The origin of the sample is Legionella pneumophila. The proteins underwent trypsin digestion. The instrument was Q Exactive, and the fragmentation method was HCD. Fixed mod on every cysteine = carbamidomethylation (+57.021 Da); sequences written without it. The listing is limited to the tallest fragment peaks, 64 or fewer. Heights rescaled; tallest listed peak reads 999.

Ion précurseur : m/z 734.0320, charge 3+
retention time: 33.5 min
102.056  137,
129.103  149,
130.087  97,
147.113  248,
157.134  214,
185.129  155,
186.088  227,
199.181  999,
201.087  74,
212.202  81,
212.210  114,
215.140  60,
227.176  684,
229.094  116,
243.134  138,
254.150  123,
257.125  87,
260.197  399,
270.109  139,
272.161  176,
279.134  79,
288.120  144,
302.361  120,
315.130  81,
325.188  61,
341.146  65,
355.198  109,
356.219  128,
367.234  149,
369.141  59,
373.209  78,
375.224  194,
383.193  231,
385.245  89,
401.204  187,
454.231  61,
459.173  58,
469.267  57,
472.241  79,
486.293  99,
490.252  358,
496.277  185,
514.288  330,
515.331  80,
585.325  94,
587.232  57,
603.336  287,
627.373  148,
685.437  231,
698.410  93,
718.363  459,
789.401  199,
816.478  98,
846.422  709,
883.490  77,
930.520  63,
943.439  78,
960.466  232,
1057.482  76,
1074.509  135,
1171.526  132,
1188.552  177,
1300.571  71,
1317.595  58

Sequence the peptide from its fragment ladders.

The precursor, m/z 734.0320 with charge state 3+, has neutral mass 2199.074 Da.

y series, read from the C-terminus, beginning at water plus a proton (19.018):
y1 147.113: +128.095 = K
y2 260.197: +113.084 = L/I
y3 375.224: +115.027 = D
y4 490.252: +115.028 = D
y5 603.336: +113.084 = L/I
y6 718.363: +115.027 = D
y7 789.401: +71.038 = A
y8 846.422: +57.021 = G
y9 960.466: +114.044 = N
y10 1074.509: +114.043 = N
y11 1188.552: +114.043 = N
y12 1317.595: +129.043 = E
From the last y ion to the intact peptide (MH+): 882.49 = unidentified residues

Reading from the N-terminal end, the b series starts at a proton (1.007):
b2 227.176: +226.169 = a gap consistent with L/I + L/I
b3 356.219: +129.043 = E
b5 514.288: +158.069 = a gap, perhaps A + S, or G + T
b6 627.373: +113.085 = L/I
b7 698.410: +71.037 = A
b9 883.490: +185.080 = a gap, perhaps A + N, or G + Q

So far the sequence reads [226.169 Da]E[158.069 Da]LA[185.080 Da]ENNNGADLDDLK, with masses in place of the unread parts. Mass does not tell L from I, so L stands for either.

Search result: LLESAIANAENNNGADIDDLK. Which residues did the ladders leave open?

Gap 226.169 -> LL (226.168)
Gap 158.069 -> SA (158.069)
Gap 185.080 -> NA (185.080)
Peptide mass: 2199.066 Da (calculated).

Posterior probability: 99%
Fragment ions:
- 102.06: imm(E)
- 129.10: y1-H2O
- 130.09: y1-NH3
- 147.11: y1
- 157.13: int AI-CO
- 185.13: int AI
- 186.09: int AN
- 199.18: a2
- 201.09: int AE
- 215.14: int LE-CO
- 227.18: b2
- 229.09: int NN
- 243.13: int LE
- 254.15: int SAI-H2O
- 257.13: int ANA
- 260.20: y2
- 270.11: int ESA-H2O
- 272.16: int SAI
- 288.12: int ESA
- 315.13: int NAE
- 356.22: b3
- 375.22: y3
- 401.20: int LESA
- 459.17: int DIDD
- 472.24: y4-H2O
- 486.29: a5
- 490.25: y4
- 496.28: b5-H2O
- 514.29: b5
- 585.33: y5-H2O
- 603.34: y5
- 627.37: b6
- 698.41: b7
- 718.36: y6
- 789.40: y7
- 846.42: y8
- 883.49: b9
- 943.44: y9-NH3
- 960.47: y9
- 1057.48: y10-NH3
- 1074.51: y10
- 1171.53: y11-NH3
- 1188.55: y11
- 1300.57: y12-NH3
- 1317.60: y12